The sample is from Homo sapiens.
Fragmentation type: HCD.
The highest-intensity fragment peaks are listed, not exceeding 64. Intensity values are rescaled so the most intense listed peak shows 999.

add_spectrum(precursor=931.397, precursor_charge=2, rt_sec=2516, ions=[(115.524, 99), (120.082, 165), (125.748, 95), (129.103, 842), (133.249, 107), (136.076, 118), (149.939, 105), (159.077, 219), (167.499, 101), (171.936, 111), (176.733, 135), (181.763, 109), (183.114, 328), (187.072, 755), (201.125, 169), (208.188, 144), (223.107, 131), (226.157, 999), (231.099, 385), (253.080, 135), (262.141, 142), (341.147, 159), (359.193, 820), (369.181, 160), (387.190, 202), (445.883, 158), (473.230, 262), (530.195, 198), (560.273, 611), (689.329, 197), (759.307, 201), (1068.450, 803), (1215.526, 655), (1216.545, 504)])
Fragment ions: 262.141 y2 | 359.193 y3 | 560.273 y5 | 1068.450 y9 | 1215.526 y10 | 187.072 b2 | 387.190 b4 | 369.181 b4-H2O | 159.077 a2 | 183.114 int(VT-H2O) | 201.125 int(VT) | 226.157 int(PK) | 231.099 int(TE) | 120.082 imm F | 136.076 imm Y
ID: GEVTEMFSYEESNPKD, probability 0.99
Modified residues: none; Formula: C79H116N18O32S; Theoretical neutral mass: 1860.7724 Da; Share of listed intensity explained: 63%; Species: Homo sapiens; Measured neutral mass: 1860.779 Da